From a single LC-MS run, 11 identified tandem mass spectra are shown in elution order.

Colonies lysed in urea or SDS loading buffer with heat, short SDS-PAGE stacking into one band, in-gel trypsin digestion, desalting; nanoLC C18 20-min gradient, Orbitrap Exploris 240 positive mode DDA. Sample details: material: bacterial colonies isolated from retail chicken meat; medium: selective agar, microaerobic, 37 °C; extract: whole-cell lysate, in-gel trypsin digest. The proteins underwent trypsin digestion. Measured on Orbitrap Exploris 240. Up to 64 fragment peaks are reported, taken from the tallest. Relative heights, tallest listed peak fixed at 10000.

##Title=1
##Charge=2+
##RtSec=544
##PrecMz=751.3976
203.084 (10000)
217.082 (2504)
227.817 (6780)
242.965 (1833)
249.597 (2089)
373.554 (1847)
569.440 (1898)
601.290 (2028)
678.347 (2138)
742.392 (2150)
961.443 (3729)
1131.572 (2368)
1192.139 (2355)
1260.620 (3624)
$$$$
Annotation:
| m/z | ion |
|---|---|
| 1131.572 | y9+ |
| 1260.620 | y10+ |
| 601.290 | b5+ |
| 678.347 | b11++ |
| 742.392 | precursor-H2O++ |
Possible sequences:
* KLEDDVREQLEK (prob. 0.90)

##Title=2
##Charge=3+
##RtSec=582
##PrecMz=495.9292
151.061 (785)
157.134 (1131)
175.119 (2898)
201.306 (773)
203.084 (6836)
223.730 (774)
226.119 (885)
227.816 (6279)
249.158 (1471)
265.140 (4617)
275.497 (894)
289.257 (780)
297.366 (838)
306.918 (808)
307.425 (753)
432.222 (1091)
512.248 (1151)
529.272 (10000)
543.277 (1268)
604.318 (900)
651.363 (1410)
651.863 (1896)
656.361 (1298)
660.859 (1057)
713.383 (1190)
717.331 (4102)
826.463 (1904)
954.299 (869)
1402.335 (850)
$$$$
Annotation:
| m/z | ion |
|---|---|
| 175.119 | y1+ |
| 432.222 | y3+ |
| 529.272 | y4+ |
| 265.140 | y4++ |
| 717.331 | y6+ |
| 543.277 | b5+ |
| 656.361 | b6+ |
| 826.463 | b8+ |
| 512.248 | y4-NH3+ |
| 226.119 | int PQ |
Possible sequences:
* LGDKELIGMPQER (prob. 0.99)

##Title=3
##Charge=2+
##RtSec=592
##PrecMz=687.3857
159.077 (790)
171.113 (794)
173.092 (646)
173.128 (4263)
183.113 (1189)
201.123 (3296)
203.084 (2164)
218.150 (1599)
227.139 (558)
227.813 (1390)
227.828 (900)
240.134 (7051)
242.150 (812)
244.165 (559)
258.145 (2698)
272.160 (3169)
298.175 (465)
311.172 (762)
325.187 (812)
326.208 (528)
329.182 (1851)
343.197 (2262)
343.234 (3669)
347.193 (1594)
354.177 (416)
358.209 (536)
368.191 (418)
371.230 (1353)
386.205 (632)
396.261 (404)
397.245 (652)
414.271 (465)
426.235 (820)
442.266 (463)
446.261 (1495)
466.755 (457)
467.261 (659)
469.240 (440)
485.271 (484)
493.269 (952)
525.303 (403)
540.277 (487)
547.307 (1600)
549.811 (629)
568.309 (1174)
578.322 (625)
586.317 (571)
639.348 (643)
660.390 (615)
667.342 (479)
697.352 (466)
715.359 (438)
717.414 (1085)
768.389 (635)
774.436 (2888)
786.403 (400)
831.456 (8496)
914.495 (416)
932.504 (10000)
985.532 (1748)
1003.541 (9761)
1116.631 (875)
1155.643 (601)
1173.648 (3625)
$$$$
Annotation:
| m/z | ion |
|---|---|
| 218.150 | y2+ |
| 347.193 | y3+ |
| 446.261 | y4+ |
| 547.307 | y5+ |
| 660.390 | y6+ |
| 717.414 | y7+ |
| 774.436 | y8+ |
| 831.456 | y9+ |
| 932.504 | y10+ |
| 466.755 | y10++ |
| 1003.541 | y11+ |
| 1116.631 | y12+ |
| 1173.648 | y13+ |
| 201.123 | b2+ |
| 258.145 | b3+ |
| 371.230 | b4+ |
| 442.266 | b5+ |
| 329.182 | y3-H2O+ |
| 914.495 | y10-H2O+ |
| 985.532 | y11-H2O+ |
| 493.269 | y11-H2O++ |
| 549.811 | y12-H2O++ |
| 1155.643 | y13-H2O+ |
| 578.322 | y13-H2O++ |
| 183.113 | b2-H2O+ |
| 240.134 | b3-H2O+ |
| 525.303 | b6-H2O+ |
| 639.348 | b8-H2O+ |
| 173.128 | a2+ |
| 343.234 | a4+ |
| 414.271 | a5+ |
| 159.077 | int TG |
| 171.113 | int GL |
| 173.092 | int AT |
| 242.150 | int GLA |
| 272.160 | int TGL |
| 343.197 | int TGLA |
Possible sequences:
* VTGLATGGGLTVEAK (prob. 0.99)

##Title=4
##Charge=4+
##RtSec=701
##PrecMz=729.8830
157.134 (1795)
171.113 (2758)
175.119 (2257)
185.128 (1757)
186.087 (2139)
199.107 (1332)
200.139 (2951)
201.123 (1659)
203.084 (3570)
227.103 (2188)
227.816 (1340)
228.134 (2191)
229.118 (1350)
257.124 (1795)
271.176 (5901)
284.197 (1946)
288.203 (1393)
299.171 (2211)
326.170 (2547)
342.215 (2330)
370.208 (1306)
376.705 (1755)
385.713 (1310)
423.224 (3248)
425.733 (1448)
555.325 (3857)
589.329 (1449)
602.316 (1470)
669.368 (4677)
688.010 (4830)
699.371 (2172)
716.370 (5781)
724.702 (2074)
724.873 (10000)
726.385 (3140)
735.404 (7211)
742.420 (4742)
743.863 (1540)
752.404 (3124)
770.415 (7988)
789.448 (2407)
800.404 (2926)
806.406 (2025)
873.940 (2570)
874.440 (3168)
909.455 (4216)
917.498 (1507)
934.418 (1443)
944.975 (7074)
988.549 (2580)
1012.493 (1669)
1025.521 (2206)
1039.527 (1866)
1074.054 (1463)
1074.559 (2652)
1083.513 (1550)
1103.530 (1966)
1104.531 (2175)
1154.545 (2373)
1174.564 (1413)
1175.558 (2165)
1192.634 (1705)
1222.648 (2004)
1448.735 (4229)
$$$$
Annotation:
| m/z | ion |
|---|---|
| 589.329 | y5+ |
| 789.448 | y7+ |
| 917.498 | y8+ |
| 988.549 | y9+ |
| 1222.648 | y11+ |
| 1448.735 | y13+ |
| 724.873 | y13++ |
| 806.406 | y14++ |
| 1025.521 | y18++ |
| 1074.054 | y19++ |
| 716.370 | y19+++ |
| 555.325 | b5+ |
| 669.368 | b6+ |
| 770.415 | b7+ |
| 385.713 | b7++ |
| 1192.634 | b11+ |
| 200.139 | y2-H2O+ |
| 201.123 | y2-NH3+ |
| 752.404 | b7-H2O+ |
| 376.705 | b7-H2O++ |
| 726.385 | b13-NH3++ |
| 742.420 | a7+ |
| 326.170 | int PLD |
| 423.224 | int PPLD |
| 602.316 | int PLDLY |
| 699.371 | int PPLDLY |
| 1074.559 | y19++ isotope |
Possible sequences:
* ARDLVNTPPLDLYPESFAQTVKDQAK (prob. 0.90)

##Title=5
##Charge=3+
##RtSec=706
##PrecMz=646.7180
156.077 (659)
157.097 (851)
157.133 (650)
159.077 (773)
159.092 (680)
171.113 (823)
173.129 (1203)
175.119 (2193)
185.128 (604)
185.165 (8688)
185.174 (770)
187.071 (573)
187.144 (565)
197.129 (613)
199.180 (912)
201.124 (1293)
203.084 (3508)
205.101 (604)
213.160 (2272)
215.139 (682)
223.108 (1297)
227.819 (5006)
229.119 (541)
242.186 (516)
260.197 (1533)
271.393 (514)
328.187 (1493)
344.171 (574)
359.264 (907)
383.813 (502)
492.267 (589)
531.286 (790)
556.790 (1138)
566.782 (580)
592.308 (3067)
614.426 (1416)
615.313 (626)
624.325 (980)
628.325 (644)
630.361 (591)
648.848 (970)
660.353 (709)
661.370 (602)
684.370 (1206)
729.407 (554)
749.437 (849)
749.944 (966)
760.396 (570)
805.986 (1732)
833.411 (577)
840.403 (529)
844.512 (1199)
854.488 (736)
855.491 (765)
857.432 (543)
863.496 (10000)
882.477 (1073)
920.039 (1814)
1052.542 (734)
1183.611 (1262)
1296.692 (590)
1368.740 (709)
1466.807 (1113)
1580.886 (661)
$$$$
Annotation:
| m/z | ion |
|---|---|
| 260.197 | y2+ |
| 359.264 | y3+ |
| 614.426 | y6+ |
| 844.512 | y8+ |
| 749.437 | y14++ |
| 805.986 | y15++ |
| 863.496 | y16++ |
| 920.039 | y17++ |
| 213.160 | b2+ |
| 328.187 | b3+ |
| 242.186 | y2-H2O+ |
| 854.488 | y16-H2O++ |
| 185.165 | a2+ |
| 749.944 | y14++ isotope |
Possible sequences:
* VIDLIRGQQATEALAVLK (prob. 0.90)

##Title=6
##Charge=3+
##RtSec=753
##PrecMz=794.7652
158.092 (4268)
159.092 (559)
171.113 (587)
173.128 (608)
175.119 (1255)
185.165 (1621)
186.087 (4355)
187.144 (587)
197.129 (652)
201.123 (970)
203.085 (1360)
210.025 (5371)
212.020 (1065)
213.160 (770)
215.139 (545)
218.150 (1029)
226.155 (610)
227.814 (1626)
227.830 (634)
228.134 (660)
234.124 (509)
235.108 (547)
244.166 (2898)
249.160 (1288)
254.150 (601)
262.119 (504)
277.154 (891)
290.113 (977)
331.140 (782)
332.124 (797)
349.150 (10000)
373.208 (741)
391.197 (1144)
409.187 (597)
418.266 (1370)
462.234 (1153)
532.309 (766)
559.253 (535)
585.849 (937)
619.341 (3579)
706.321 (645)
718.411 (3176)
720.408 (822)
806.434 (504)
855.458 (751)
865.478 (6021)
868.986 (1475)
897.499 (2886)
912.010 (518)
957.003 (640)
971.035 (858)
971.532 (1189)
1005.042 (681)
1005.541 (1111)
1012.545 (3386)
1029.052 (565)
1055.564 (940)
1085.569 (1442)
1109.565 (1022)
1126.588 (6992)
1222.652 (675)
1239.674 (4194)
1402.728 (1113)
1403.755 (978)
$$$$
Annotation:
| m/z | ion |
|---|---|
| 175.119 | y1+ |
| 585.849 | y11++ |
| 720.408 | y14++ |
| 868.986 | y17++ |
| 897.499 | y18++ |
| 971.035 | y19++ |
| 1085.569 | y21++ |
| 213.160 | b2+ |
| 158.092 | y1-NH3+ |
| 185.165 | a2+ |
| 971.532 | y19++ isotope |
Possible sequences:
* VINDFGPLSGPDGDRILAAVVTR (prob. 0.90)

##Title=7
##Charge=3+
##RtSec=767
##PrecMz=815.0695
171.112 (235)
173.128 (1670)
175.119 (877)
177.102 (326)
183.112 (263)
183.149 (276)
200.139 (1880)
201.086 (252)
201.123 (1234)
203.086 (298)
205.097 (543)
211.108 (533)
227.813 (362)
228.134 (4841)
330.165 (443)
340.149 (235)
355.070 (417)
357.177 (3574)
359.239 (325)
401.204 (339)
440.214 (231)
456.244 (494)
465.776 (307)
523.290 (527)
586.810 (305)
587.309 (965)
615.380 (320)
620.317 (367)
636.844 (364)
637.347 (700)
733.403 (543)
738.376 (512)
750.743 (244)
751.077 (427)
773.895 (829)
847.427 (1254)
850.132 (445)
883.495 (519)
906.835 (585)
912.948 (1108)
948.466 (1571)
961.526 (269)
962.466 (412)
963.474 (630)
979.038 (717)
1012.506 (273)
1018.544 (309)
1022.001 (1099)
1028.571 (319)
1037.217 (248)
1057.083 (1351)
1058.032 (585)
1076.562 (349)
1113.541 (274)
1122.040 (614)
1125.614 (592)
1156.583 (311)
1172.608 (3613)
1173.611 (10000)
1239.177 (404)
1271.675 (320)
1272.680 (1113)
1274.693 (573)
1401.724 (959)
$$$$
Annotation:
| m/z | ion |
|---|---|
| 175.119 | y1+ |
| 359.239 | y3+ |
| 465.776 | y8++ |
| 523.290 | y9++ |
| 637.347 | y11++ |
| 738.376 | y13++ |
| 773.895 | y14++ |
| 847.427 | y15++ |
| 912.948 | y16++ |
| 948.466 | y17++ |
| 1022.001 | y18++ |
| 1122.040 | y20++ |
| 201.123 | b2+ |
| 330.165 | b3+ |
| 401.204 | b4+ |
| 183.112 | b2-H2O+ |
| 173.128 | a2+ |
Possible sequences:
* SLEAFAMFASDLDDATKRDLAR (prob. 0.99)

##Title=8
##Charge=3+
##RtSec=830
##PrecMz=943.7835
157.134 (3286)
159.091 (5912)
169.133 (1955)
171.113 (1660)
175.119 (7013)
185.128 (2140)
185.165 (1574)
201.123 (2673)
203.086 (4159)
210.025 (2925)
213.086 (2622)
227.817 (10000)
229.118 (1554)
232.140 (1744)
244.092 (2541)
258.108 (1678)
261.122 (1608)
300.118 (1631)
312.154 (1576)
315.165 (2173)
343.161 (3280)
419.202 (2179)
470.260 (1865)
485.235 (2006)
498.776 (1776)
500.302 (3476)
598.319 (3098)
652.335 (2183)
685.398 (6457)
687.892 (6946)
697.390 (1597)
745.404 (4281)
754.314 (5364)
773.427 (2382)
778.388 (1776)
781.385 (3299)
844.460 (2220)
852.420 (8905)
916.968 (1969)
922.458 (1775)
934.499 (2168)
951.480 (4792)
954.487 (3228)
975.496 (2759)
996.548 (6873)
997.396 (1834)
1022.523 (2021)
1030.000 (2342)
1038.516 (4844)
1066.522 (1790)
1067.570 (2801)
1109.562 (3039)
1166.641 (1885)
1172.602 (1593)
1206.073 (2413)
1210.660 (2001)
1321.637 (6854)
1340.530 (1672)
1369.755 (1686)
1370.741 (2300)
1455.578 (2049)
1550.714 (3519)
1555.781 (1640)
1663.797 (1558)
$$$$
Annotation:
| m/z | ion |
|---|---|
| 175.119 | y1+ |
| 500.302 | y8++ |
| 687.892 | y11++ |
| 745.404 | y12++ |
| 916.968 | y15++ |
| 1038.516 | y17++ |
| 1206.073 | y20++ |
| 419.202 | b3+ |
| 754.314 | b6+ |
| 997.396 | b8+ |
| 1340.530 | b11+ |
| 1455.578 | b12+ |
| 1210.660 | y10-NH3+ |
| 1030.000 | y17-NH3++ |
Possible sequences:
* FRDGYDQDEVDDFLDEVVVELRR (prob. 0.90)

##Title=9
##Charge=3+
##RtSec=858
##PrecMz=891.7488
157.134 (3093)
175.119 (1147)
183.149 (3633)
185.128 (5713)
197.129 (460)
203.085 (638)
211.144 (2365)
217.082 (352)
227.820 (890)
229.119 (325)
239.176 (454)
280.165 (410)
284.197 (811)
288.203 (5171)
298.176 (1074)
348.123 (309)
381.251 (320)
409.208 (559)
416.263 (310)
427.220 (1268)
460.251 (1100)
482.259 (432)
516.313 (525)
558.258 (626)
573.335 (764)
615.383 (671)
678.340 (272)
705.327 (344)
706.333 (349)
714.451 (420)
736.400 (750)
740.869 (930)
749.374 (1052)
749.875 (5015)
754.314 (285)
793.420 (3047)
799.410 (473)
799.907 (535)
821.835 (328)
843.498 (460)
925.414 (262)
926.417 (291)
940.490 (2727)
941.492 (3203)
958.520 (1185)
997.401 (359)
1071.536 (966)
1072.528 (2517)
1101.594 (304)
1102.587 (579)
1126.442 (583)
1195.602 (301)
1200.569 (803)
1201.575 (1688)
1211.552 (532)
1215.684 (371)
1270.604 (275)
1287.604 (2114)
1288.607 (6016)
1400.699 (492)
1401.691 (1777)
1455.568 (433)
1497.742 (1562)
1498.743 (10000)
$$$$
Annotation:
| m/z | ion |
|---|---|
| 175.119 | y1+ |
| 288.203 | y2+ |
| 516.313 | y4+ |
| 615.383 | y5+ |
| 714.451 | y6+ |
| 843.498 | y7+ |
| 958.520 | y8+ |
| 754.314 | b6+ |
| 997.401 | b8+ |
| 1126.442 | b9+ |
| 1455.568 | b12+ |
| 941.492 | y8-NH3+ |
Possible sequences:
* FRDGYDQDEVDDFLDEVVVELR (prob. 0.99)

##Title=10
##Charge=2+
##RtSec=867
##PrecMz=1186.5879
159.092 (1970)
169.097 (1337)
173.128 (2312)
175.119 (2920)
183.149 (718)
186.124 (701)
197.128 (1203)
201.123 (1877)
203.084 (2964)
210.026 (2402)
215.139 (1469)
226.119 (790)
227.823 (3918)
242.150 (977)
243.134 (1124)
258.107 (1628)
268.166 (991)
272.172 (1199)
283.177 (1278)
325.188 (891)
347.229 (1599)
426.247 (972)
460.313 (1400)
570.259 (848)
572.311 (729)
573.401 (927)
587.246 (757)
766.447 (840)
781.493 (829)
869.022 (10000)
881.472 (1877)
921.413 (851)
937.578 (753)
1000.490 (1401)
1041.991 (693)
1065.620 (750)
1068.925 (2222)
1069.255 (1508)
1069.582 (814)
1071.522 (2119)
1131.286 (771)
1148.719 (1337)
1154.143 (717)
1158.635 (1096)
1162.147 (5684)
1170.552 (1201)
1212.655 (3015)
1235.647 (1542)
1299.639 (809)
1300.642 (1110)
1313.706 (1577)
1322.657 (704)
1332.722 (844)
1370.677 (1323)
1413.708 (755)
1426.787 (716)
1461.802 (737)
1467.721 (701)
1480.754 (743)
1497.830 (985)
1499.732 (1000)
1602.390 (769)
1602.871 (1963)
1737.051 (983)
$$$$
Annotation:
| m/z | ion |
|---|---|
| 175.119 | y1+ |
| 272.172 | y2+ |
| 1000.490 | y10+ |
| 1071.522 | y11+ |
| 1299.639 | y13+ |
| 1370.677 | y14+ |
| 1499.732 | y15+ |
| 572.311 | b5+ |
| 426.247 | y4-H2O+ |
| 1300.642 | y13+ isotope |
Possible sequences:
* MVILDVMAEAIDAPGEMAATAPR (prob. 0.90)

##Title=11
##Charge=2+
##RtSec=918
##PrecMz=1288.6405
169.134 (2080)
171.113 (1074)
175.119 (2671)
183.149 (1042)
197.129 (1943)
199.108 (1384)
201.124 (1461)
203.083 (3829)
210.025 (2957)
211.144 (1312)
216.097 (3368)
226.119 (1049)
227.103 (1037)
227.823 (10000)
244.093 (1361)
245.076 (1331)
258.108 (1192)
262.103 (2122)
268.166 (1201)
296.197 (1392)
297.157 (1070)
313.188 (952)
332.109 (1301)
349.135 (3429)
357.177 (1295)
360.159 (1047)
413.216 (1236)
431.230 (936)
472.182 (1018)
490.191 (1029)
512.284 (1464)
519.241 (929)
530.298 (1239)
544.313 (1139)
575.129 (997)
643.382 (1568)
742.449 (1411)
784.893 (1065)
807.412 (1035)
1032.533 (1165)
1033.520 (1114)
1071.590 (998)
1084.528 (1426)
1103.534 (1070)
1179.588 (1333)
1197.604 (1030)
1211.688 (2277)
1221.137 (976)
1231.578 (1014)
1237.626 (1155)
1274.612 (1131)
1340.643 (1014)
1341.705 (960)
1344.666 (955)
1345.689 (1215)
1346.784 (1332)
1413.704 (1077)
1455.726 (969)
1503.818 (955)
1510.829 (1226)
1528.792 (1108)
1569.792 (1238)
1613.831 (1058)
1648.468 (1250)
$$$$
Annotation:
| m/z | ion |
|---|---|
| 262.103 | y2+ |
| 349.135 | y3+ |
| 519.241 | y5+ |
| 201.124 | b2+ |
| 544.313 | b5+ |
| 643.382 | b6+ |
| 1344.666 | b12+ |
| 244.093 | y2-H2O+ |
| 245.076 | y2-NH3+ |
| 332.109 | y3-NH3+ |
| 1084.528 | b10-H2O+ |
| 1197.604 | b11-H2O+ |
| 296.197 | int PVV |
| 313.188 | int AAAV |
| 357.177 | int QDL |
| 431.230 | int SFPV |
Possible sequences:
* ISFPVVSEQDLESSLGNLAAAVSQD (prob. 0.90)